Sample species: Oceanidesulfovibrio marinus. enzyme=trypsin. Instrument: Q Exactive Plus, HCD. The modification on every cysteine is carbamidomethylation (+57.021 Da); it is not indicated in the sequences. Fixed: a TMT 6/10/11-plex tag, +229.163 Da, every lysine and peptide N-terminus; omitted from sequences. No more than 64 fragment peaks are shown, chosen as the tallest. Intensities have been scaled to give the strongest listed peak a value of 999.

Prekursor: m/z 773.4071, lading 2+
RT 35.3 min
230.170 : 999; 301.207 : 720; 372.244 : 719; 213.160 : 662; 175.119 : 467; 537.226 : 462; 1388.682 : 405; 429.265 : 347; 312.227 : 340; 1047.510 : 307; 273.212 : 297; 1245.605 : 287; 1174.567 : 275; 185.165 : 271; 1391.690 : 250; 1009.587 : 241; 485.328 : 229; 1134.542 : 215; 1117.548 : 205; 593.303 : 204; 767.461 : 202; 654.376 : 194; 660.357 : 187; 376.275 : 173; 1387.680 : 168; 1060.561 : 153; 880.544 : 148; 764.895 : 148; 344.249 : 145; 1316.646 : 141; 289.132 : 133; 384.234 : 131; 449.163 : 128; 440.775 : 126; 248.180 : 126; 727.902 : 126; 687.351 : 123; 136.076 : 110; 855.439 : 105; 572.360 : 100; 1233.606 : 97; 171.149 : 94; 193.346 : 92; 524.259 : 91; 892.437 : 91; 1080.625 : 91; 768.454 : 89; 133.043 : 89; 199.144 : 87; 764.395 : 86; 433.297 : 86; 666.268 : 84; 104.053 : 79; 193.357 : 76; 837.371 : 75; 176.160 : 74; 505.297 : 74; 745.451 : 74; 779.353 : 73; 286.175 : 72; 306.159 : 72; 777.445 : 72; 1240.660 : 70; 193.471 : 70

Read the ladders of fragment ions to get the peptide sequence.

From precursor m/z 773.4071 and charge 2+, the neutral mass comes to 1544.800 Da.

Reading from the C-terminal end, the y series starts at water plus a proton (19.018):
y1 175.119: +156.101 = R
y2 306.159: +131.040 = M
y4 537.226: +231.067 = a gap consistent with A + C(+57.02)
y5 666.268: +129.042 = E
y6 779.353: +113.085 = L/I
y7 892.437: +113.084 = L/I
y9 1117.548: +225.111 = a gap consistent with P + Q
y10 1174.567: +57.019 = G
y11 1245.605: +71.038 = A
Whole peptide (MH+) minus the last y ion: 300.20 = A with the terminal +229.16

b ions, from the N-terminus, starting at a proton (1.007):
b1 301.207: +300.200 = A with the terminal +229.16
b2 372.244: +71.037 = A
b3 429.265: +57.021 = G
b5 654.376: +225.111 = a gap consistent with P + Q
b6 767.461: +113.085 = L/I
b7 880.544: +113.083 = L/I
b8 1009.587: +129.043 = E
b9 1080.625: +71.038 = A
b10 1240.660: +160.035 = C(+57.02)
From: last b ion; to: whole peptide (MH+ - H2O); difference: 287.14 = a gap consistent with M + R, or T + W

From these steps alone: AAG{225.111}LLEACMR. Mass does not tell L from I, so L stands for either.

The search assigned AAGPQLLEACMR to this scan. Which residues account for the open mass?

Gap 225.111 -> PQ (225.111)
The peptide's calculated mass is 1544.801 Da.

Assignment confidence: 99%
Peak labels:
whole tag	230.170
b(1)	301.207
b(2)	372.244
y(1)	175.119
y(4)	537.226
b(3)	429.265
a(1)	273.212
y(11)	1245.605
y(10)	1174.567
b(8)	1009.587
y(9)	1117.548
b(6)	767.461
b(5)	654.376
b(7)	880.544
precursor-NH3^2	764.895
a(2)	344.249
y(2)-NH3	289.132
y(3)-NH3	449.163
y(7)	892.437
b(9)	1080.625
imm. C(cam)	133.043
precursor-H2O^2	764.395
y(5)	666.268
imm. M	104.053
y(6)	779.353
y(2)	306.159
b(10)	1240.660